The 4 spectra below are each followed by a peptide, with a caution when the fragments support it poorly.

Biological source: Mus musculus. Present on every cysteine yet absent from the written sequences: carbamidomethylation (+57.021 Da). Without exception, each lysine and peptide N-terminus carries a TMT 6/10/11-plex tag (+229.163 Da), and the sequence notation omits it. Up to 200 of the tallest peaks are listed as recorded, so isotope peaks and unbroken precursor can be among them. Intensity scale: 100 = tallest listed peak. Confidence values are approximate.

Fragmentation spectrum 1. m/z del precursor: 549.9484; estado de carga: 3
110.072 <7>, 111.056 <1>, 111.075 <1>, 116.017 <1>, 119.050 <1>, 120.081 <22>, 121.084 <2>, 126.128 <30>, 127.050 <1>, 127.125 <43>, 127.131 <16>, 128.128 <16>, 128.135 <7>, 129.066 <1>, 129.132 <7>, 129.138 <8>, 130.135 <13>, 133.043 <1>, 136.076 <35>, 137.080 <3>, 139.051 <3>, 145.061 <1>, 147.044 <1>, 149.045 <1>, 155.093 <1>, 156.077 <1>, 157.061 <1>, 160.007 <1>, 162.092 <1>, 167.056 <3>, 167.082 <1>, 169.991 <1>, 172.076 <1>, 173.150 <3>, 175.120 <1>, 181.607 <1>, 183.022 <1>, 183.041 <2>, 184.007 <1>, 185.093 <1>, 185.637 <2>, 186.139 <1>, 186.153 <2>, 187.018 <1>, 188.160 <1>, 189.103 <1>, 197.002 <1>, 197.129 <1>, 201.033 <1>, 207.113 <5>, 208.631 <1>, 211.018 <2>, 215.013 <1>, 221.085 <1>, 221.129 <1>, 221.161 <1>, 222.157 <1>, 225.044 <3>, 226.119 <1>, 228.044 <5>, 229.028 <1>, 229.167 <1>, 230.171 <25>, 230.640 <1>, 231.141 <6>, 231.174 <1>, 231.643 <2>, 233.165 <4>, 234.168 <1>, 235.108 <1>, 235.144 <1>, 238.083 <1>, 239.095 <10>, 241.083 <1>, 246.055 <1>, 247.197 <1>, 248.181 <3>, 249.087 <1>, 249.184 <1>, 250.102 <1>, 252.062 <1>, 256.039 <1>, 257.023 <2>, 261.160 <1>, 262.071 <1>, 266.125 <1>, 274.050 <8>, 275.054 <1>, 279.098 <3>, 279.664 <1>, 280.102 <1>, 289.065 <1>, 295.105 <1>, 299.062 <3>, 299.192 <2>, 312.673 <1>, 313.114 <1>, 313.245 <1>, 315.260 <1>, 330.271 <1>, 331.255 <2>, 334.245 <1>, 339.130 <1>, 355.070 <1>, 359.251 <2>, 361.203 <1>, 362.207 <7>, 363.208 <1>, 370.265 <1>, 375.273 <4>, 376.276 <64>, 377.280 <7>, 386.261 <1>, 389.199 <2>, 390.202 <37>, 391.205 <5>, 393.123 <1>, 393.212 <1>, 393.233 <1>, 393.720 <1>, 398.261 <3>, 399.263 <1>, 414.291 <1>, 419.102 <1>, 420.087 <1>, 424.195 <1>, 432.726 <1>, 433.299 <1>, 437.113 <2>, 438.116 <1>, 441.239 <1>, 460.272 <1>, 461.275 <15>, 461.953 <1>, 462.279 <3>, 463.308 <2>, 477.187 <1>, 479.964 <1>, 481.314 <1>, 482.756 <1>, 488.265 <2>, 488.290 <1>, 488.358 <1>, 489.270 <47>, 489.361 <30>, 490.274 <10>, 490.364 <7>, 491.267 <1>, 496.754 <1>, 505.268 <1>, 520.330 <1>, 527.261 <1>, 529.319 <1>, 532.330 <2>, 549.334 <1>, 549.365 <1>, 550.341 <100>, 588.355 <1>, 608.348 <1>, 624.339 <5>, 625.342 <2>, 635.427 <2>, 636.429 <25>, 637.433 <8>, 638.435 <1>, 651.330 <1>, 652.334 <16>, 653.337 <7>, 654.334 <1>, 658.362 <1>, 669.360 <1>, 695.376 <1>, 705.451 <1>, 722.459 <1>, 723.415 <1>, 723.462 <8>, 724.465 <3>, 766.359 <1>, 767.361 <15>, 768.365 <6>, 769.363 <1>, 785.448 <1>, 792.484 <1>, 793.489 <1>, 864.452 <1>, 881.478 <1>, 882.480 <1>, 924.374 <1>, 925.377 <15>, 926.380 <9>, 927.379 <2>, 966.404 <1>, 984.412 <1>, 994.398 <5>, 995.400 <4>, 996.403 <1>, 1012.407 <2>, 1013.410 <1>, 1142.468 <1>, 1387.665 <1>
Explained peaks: no assignments
Interpretation: no peptide assigned

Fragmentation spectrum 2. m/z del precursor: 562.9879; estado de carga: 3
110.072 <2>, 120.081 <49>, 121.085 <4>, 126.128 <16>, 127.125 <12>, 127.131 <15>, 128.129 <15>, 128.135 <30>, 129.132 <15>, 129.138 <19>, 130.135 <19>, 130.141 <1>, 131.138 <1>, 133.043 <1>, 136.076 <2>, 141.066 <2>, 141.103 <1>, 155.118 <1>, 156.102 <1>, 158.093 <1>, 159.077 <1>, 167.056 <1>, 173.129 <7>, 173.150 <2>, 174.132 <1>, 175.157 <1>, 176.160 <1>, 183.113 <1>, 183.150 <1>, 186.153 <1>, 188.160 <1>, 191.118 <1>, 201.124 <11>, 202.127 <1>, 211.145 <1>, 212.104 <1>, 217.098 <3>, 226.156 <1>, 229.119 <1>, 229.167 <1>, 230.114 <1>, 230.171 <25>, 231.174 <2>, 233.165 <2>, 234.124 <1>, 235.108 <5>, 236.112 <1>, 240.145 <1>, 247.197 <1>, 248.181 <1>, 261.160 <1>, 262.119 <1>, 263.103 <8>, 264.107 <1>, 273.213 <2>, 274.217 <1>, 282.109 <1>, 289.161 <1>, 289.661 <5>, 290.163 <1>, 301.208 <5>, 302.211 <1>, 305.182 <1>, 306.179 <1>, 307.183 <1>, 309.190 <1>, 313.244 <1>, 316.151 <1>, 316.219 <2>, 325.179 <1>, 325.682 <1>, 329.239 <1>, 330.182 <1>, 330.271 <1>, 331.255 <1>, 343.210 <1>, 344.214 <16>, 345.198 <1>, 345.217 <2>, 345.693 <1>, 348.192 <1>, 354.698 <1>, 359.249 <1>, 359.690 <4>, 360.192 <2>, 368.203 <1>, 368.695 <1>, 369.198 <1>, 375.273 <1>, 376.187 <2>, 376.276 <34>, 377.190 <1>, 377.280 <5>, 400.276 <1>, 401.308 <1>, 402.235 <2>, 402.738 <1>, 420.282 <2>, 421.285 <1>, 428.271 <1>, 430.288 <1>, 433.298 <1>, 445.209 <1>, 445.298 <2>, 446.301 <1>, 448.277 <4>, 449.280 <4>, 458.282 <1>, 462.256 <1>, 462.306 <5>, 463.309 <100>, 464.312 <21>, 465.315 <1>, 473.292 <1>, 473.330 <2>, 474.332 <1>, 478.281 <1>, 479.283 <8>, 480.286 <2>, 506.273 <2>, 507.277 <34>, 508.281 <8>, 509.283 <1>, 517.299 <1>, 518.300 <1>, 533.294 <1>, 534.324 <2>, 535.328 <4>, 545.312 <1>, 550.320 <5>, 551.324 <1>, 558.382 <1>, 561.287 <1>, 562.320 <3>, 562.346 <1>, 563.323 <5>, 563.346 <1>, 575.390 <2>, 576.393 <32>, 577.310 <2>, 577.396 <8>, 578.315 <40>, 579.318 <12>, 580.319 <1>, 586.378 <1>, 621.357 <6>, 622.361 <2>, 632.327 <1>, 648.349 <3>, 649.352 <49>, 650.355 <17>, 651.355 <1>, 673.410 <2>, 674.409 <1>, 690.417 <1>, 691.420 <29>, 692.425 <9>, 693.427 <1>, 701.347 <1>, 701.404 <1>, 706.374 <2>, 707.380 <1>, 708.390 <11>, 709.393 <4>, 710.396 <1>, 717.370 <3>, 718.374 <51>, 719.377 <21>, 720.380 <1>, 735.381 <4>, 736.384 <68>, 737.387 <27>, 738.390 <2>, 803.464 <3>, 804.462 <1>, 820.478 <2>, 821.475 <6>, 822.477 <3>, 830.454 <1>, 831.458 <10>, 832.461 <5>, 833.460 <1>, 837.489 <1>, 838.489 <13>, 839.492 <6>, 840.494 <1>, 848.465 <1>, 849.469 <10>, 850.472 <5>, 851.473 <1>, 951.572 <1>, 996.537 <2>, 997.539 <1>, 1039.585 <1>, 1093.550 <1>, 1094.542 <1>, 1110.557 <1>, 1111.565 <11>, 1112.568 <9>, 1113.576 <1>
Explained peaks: y2 at 463.309 | b5 at 736.384 | b5-H2O at 718.374 | imm. F at 120.081 | b4 at 649.352 | b3 at 578.315 | y1 at 376.276 | b2 at 507.277 | y3 at 576.393 | reporter ion at 128.135 | y4 at 691.420 | b5 isotope at 737.387 | tag ion at 230.171 | y2 isotope at 464.312 | b5-H2O isotope at 719.377 | reporter ion at 130.135 | reporter ion at 129.138 | b4 isotope at 650.355 | reporter ion at 126.128 | b1 at 344.214 | reporter ion at 129.132 | reporter ion at 127.131 | reporter ion at 128.129 | y5 at 838.489 | b3 isotope at 579.318 | reporter ion at 127.125 | internal-SI at 201.124 | b8 at 1111.565 | a5 at 708.390 | b6 at 849.469 | b6-H2O at 831.458 | y4 isotope at 692.425 | b8 isotope at 1112.568 | internal-FN[Deamidated] at 263.103 | a2 at 479.283 | b2 isotope at 508.281 | y3 isotope at 577.396 | internal-SI-CO at 173.129 | y5 isotope at 839.492 | a6 at 821.475 | a4 at 621.357 | internal-YA at 235.108 | y1 isotope at 377.280 | b6-H2O isotope at 832.461 | b6 isotope at 850.472 | a3 at 550.320 | a5 isotope at 709.393 | imm. F isotope at 121.085 | a6 isotope at 822.477 | internal-IFN[Deamidated] at 376.187 | imm. Y at 136.076 | tag ion isotope at 231.174 | y5-H2O at 820.478 | a1 at 316.219 | y2-H2O at 445.298 | y4-H2O at 673.410 | a2 isotope at 480.286 | a4 isotope at 622.361 | internal-AS-H2O at 141.066 | internal-IF-CO at 233.165 | b5 2nd isotope at 738.390 | b1 isotope at 345.217 | b7 at 996.537 | y3-H2O at 558.382 | b5-H2O 2nd isotope at 720.380 | a3 isotope at 551.324 | internal-SI isotope at 202.127 | internal-AAS-H2O at 212.104 | b7 isotope at 997.539 | internal-FN[Deamidated] isotope at 264.107 | internal-IF at 261.160 | reporter ion at 130.141 | y2 2nd isotope at 465.315 | reporter ion at 131.138 | b4 2nd isotope at 651.355 | b8 2nd isotope at 1113.576 | internal-N[Deamidated]I at 229.119 | internal-AS at 159.077 | b3-NH3 at 561.287 | b4-NH3 at 632.327 | internal-SI-H2O at 183.113 | b8-NH3 at 1094.542 | internal-SIF-H2O at 330.182 | y1-NH3 at 359.249 | internal-SI-CO isotope at 174.132 | b3 2nd isotope at 580.319 | internal-YA isotope at 236.112 | y4-H2O isotope at 674.409 | internal-SIF at 348.192 | y2-H2O isotope at 446.301 | y4 2nd isotope at 693.427 | b6-H2O 2nd isotope at 833.460 | internal-N[Deamidated]IS at 316.151 | b6 2nd isotope at 851.473 | internal-IFN[Deamidated] isotope at 377.190 | b2 2nd isotope at 509.283 | y5 2nd isotope at 840.494 | b8-H2O at 1093.550 | y6 at 951.572 | internal-AAS at 230.114 | a5 2nd isotope at 710.396
Interpretation: NYAASIFN[Deamidated]ISK
Est. probability: 99%
Mods: deamidation on N8
Monoisotopic mass: 1685.9394 Da
Matched intensity: 89%
Backbone bonds with an ion: 10 of 10

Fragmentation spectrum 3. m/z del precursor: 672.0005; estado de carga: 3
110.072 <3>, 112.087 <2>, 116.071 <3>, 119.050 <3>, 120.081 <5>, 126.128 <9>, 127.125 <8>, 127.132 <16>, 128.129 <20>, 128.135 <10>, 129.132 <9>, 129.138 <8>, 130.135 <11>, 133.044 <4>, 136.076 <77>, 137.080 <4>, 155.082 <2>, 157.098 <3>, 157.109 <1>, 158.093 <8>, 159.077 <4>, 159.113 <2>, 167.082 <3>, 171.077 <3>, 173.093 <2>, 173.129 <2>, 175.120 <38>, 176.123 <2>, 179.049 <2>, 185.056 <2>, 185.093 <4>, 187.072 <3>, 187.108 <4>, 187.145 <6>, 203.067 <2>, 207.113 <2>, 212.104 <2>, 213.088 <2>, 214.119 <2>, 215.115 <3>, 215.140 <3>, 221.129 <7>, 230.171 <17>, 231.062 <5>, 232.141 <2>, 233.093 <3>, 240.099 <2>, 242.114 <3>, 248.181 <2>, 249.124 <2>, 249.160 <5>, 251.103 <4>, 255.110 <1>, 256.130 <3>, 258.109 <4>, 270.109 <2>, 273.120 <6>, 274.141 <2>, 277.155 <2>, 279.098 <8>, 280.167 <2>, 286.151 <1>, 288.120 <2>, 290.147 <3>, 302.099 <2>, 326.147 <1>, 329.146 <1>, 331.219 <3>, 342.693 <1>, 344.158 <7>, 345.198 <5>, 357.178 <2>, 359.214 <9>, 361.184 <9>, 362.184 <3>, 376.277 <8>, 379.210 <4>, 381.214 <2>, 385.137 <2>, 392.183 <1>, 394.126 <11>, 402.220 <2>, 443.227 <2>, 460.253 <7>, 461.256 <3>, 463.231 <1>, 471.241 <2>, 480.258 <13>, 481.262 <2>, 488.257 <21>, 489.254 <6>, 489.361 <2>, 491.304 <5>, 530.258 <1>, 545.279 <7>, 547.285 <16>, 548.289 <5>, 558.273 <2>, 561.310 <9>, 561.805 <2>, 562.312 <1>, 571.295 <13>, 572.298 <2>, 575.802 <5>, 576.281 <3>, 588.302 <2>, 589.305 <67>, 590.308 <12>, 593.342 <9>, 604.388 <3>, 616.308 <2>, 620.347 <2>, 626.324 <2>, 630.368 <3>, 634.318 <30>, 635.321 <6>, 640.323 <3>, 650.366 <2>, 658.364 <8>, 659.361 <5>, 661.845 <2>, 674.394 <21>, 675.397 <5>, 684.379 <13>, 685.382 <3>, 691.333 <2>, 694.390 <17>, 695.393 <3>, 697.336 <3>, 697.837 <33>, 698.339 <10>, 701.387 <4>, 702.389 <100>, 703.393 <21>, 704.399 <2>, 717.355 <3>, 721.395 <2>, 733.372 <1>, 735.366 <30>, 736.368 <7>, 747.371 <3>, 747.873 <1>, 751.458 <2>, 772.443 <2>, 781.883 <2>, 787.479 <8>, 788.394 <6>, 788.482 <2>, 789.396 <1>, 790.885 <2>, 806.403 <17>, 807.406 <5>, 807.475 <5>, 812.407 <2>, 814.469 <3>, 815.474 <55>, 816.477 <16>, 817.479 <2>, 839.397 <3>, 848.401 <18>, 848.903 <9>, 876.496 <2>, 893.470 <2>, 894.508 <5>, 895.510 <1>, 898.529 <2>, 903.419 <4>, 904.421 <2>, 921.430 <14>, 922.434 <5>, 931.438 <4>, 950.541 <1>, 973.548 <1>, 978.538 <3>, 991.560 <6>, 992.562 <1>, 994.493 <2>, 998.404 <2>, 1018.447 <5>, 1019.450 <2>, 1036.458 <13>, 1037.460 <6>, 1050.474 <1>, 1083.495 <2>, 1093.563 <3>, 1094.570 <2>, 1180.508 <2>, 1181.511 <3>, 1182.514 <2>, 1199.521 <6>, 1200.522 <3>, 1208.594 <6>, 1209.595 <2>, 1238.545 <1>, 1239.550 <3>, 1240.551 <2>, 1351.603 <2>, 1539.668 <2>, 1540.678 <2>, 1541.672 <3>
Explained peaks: b4 at 702.389 | imm. Y at 136.076 | b3 at 589.305 | b5 at 815.474 | y1 at 175.120 | y7 at 735.366 | y6 at 634.318 | a4 at 674.394 | b2 at 488.257 | b4 isotope at 703.393 | reporter ion at 128.129 | y8 at 806.403 | tag ion at 230.171 | b5 isotope at 816.477 | y5 at 547.285 | reporter ion at 127.132 | y9 at 921.430 | y10 at 1036.458 | b3-H2O at 571.295 | b4-H2O at 684.379 | b3 isotope at 590.308 | internal-YDN[Deamidated] at 394.126 | reporter ion at 130.135 | reporter ion at 128.135 | y3 at 361.184 | reporter ion at 126.128 | reporter ion at 129.132 | a3 at 561.310 | b1 at 359.214 | reporter ion at 129.138 | reporter ion at 127.125 | internal-YD at 279.098 | a5 at 787.479 | y1-NH3 at 158.093 | y3-NH3 at 344.158 | y4 at 460.253 | y7 isotope at 736.368 | y11 at 1199.521 | y2-NH3 at 273.120 | y6 isotope at 635.321 | y10 isotope at 1037.460 | b8 at 1208.594 | y8-H2O at 788.394 | internal-TL-CO at 187.145 | b2 isotope at 489.254 | a4 isotope at 675.397 | internal-LY-CO at 249.160 | y5 isotope at 548.289 | y8 isotope at 807.406 | y10-H2O at 1018.447 | internal-DN[Deamidated] at 231.062 | y9 isotope at 922.434 | imm. Y isotope at 137.080 | internal-YD-CO at 251.103 | internal-N[Deamidated]A-CO at 159.077 | y9-H2O at 903.419 | internal-SV at 187.108 | b7 at 1093.563 | y11-H2O at 1181.511 | y11 isotope at 1200.522 | internal-TL at 215.140 | y7-H2O at 717.355 | y2 at 290.147 | internal-SSV-H2O at 256.130 | internal-N[Deamidated]A at 187.072 | y4 isotope at 461.256 | a1 at 331.219 | b6 at 978.538 | b4-H2O isotope at 685.382 | y3 isotope at 362.184 | internal-DN[Deamidated]A at 302.099 | internal-DN[Deamidated]-CO at 203.067 | imm. R-NH3 at 112.087 | b5 2nd isotope at 817.479 | b3-H2O isotope at 572.298 | internal-SV-CO at 159.113 | y6-H2O at 616.308 | b8 isotope at 1209.595 | internal-N[Deamidated]AT-H2O at 270.109 | internal-LY at 277.155 | b4 2nd isotope at 704.399 | internal-N[Deamidated]AT at 288.120 | internal-SSV at 274.141 | y4-NH3 at 443.227 | b7 isotope at 1094.570 | internal-AT-H2O at 155.082 | internal-AT at 173.093 | y9-H2O isotope at 904.421 | a5 isotope at 788.482 | y1 isotope at 176.123 | y11-H2O isotope at 1182.514 | y10-H2O isotope at 1019.450 | a6 at 950.541 | a3 isotope at 562.312 | y5-NH3 at 530.258 | internal-LYD at 392.183 | y8-H2O isotope at 789.396 | y1-H2O at 157.109
Interpretation: EETLLYDN[Deamidated]ATSSVADR
Est. probability: 99%
Mods: deamidation on N8
Monoisotopic mass: 2012.9741 Da
Matched intensity: 73%
Backbone bonds with an ion: 15 of 15

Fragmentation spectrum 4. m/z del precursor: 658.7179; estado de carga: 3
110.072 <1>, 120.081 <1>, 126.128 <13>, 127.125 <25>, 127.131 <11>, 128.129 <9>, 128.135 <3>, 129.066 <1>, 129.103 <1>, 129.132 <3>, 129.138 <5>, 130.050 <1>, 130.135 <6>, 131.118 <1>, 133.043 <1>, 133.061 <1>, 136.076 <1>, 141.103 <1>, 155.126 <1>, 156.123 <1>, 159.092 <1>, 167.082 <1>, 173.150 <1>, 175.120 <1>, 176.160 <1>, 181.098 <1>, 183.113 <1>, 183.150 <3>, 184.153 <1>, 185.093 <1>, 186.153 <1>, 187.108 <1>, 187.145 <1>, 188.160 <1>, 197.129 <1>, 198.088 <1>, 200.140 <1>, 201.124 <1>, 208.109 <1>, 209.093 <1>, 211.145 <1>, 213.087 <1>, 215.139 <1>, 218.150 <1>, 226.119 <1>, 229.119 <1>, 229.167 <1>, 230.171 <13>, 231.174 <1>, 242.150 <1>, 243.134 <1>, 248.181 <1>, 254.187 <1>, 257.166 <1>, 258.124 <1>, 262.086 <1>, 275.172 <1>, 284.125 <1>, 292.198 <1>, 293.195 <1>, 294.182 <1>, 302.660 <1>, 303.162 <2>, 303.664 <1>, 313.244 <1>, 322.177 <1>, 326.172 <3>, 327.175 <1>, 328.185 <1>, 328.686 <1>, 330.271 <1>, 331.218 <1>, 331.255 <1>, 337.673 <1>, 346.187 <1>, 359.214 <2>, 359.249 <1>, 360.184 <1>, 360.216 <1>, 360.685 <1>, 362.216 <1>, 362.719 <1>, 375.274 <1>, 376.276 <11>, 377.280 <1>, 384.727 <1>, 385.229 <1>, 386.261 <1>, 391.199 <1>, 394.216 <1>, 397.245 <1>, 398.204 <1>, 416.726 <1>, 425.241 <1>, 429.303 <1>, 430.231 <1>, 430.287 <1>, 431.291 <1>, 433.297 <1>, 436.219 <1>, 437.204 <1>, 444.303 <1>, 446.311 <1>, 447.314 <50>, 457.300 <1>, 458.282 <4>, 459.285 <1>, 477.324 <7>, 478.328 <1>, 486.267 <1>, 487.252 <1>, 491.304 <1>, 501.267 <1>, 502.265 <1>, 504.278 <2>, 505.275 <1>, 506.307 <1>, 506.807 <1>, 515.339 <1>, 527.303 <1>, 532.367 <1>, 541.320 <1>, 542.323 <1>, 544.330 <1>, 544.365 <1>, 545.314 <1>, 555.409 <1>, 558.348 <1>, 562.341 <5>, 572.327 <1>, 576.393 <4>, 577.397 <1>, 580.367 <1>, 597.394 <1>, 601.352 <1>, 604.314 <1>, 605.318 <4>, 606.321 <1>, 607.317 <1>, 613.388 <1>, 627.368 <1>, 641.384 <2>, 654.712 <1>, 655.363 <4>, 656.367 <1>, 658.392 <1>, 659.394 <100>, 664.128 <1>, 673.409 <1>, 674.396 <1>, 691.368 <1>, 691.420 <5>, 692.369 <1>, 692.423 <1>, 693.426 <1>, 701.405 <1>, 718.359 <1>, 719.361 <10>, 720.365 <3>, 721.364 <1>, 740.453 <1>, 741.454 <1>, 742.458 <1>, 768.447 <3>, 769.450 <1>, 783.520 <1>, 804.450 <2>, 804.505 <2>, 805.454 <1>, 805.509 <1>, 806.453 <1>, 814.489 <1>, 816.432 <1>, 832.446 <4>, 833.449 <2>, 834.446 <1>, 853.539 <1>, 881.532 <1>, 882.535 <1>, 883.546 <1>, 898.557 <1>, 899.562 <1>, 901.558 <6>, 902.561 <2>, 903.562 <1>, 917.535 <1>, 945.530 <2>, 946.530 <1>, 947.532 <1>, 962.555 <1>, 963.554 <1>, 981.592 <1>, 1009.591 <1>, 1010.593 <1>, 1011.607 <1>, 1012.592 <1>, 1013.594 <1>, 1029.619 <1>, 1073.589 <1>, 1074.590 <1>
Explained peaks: reporter ion at 127.125 | reporter ion at 126.128 | tag ion at 230.171 | reporter ion at 127.131 | y1 at 376.276 | b4 at 719.361 | reporter ion at 128.129 | y2 at 477.324 | reporter ion at 130.135 | y6 at 901.558 | y4 at 691.420 | reporter ion at 129.138 | b5 at 832.446 | y3 at 576.393 | b2 at 458.282 | b3 at 605.318 | b4-CH4SO at 655.363 | b4 isotope at 720.365 | reporter ion at 129.132 | internal-PLN[Deamidated] at 326.172 | reporter ion at 128.135 | b5-CH4SO at 768.447 | y6 isotope at 902.561 | y5 at 804.505 | b1 at 359.214 | a5 at 804.450 | b6 at 945.530 | b5 isotope at 833.449 | y4 isotope at 692.423 | b6-CH4SO at 881.532 | b3 isotope at 606.321 | y2 isotope at 478.328 | b3-CH4SO at 541.320 | a2 at 430.287 | internal-LN[Deamidated]V at 328.185 | b4-CH4SO isotope at 656.367 | a4 at 691.368 | b5-CH4SO isotope at 769.450 | y3 isotope at 577.397 | b4 2nd isotope at 721.364 | a1 at 331.218 | b7-CH4SO at 1009.591 | b6 isotope at 946.530 | b2 isotope at 459.285 | y5 isotope at 805.509 | y7-NH3 at 1012.592 | b7 at 1073.589 | y1 isotope at 377.280 | y7-H2O^2 at 506.307 | b6-CH4SO isotope at 882.535 | a5 isotope at 805.454 | b6-CH4SO 2nd isotope at 883.546 | y6 2nd isotope at 903.562 | b5 2nd isotope at 834.446 | a6 at 917.535 | y1-NH3 at 359.249 | b7-CH4SO isotope at 1010.593 | tag ion isotope at 231.174 | b7-CH4SO 2nd isotope at 1011.607 | y7-H2O^2 isotope at 506.807 | y4 2nd isotope at 693.426 | y4-H2O at 673.409 | y7-NH3 isotope at 1013.594 | internal-PLN[Deamidated] isotope at 327.175 | a4 isotope at 692.369 | b7 isotope at 1074.590 | b3-CH4SO isotope at 542.323 | b3 2nd isotope at 607.317 | y4-NH3 at 674.396 | internal-PLN[Deamidated]V at 425.241 | b6 2nd isotope at 947.532 | a5 2nd isotope at 806.453 | y7 at 1029.619 | b1 isotope at 360.216 | a2 isotope at 431.291
Interpretation: EVM[Oxidation]NLLQPLN[Deamidated]VTK
Est. probability: 99%
Mods: oxidation on M3 and deamidation on N10
Monoisotopic mass: 1973.1273 Da
Matched intensity: 48%
Backbone bonds with an ion: 12 of 12